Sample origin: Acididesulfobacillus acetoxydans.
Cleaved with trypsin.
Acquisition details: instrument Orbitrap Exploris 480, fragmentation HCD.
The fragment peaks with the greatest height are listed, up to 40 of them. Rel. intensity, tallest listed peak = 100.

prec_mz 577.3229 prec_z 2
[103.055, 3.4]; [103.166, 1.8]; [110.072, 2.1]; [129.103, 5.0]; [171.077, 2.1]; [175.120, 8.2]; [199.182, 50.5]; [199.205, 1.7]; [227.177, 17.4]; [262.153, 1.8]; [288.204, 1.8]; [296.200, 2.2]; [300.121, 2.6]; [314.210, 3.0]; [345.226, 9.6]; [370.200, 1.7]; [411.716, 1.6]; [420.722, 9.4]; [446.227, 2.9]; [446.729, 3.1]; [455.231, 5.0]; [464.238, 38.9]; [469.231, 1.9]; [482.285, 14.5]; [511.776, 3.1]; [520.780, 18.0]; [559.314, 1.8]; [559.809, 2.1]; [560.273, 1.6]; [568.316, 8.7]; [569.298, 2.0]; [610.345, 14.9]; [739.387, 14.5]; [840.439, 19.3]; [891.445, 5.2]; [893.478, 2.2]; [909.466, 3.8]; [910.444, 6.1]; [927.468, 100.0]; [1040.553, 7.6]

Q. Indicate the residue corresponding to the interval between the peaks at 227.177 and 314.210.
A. The gap equals 87.033 and corresponds to serine (S), which has a residue mass of 87.032.

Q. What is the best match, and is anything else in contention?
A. LLSTEQHGLR
Confidence in the match: almost certain

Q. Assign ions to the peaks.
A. 110.072 (Imm-H); 175.120 (y(1)); 199.182 (a(2)); 227.177 (b(2)); 288.204 (y(2)); 296.200 (b(3)-18); 314.210 (b(3)); 345.226 (y(3)); 370.200 (y(6)(2+)); 411.716 (y(7)-18(2+)); 420.722 (y(7)(2+)); 455.231 (y(8)-18(2+)); 464.238 (y(8)(2+)); 482.285 (y(4)); 511.776 (y(9)-18(2+)); 520.780 (y(9)(2+)); 568.316 (p-18(2+)); 610.345 (y(5)); 739.387 (y(6)); 840.439 (y(7)); 909.466 (y(8)-18); 910.444 (y(8)-17); 927.468 (y(8)); 1040.553 (y(9))

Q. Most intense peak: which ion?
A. Ion: y(8). m/z: 927.468. Corresponds to the last 8 residues (STEQHGLR), charge 1+.

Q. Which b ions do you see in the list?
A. b2 and b3.

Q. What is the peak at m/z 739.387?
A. That's y(6) at m/z 739.387, in other words the last 6 residues (EQHGLR), charge 1+.

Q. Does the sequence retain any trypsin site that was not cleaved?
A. None were missed.